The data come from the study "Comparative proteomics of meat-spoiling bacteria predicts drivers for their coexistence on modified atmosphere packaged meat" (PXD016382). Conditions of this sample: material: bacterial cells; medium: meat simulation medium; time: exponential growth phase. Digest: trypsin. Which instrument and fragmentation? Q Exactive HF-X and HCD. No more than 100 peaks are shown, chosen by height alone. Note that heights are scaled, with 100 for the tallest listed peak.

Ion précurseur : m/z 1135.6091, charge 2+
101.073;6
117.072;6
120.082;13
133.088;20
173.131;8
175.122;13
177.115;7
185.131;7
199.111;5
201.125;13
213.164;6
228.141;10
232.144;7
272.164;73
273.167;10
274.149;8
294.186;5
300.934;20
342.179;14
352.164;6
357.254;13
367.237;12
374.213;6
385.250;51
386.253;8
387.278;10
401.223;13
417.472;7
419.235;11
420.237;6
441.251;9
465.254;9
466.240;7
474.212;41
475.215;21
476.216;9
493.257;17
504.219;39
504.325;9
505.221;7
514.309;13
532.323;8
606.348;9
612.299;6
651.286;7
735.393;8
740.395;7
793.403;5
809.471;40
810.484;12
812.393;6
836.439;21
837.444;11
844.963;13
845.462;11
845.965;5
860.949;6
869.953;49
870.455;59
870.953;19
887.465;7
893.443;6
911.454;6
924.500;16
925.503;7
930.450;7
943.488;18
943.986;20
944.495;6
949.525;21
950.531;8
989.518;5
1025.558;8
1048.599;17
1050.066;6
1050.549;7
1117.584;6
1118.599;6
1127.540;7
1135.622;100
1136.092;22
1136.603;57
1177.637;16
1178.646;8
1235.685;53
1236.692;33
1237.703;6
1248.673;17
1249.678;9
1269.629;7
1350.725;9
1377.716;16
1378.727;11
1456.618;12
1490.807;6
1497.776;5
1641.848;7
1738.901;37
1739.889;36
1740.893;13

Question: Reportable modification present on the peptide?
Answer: Yes, namely deamidation on N14.

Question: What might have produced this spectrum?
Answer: SIALFPGSFDPLTN(deam)GHLDVIR
Estimated confidence: high

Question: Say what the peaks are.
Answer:
mz,ion
120.082,immonium F
173.131,a2
175.122,y1
201.125,b2
272.164,b3
273.167,b3 M+1
357.254,a4
367.237,b4-H2O
385.250,b4
386.253,b4 M+1
387.278,y3
465.254,internal-HLDV
504.219,internal-PGSFD
504.325,a5
505.221,internal-PGSFD M+1
514.309,b5-H2O
532.323,b5
740.395,y13-H2O++
809.471,y7
860.949,y16-H2O++
869.953,y16++
870.455,y16++ M+1
870.953,y16++ M+2
924.500,y8
925.503,y8 M+1
943.488,y17++
943.986,y17++ M+1
944.495,y17++ M+2
1025.558,y9
1235.685,y11
1236.692,y11 M+1
1237.703,y11 M+2
1350.725,y12
1497.776,y13
1641.848,y15
1738.901,y16

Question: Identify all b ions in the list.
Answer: b2, b3, b4 and b5.

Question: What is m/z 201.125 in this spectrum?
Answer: The peak at m/z 201.125 is the ion b2, which here means the first 2 residues (SI), charge 1+.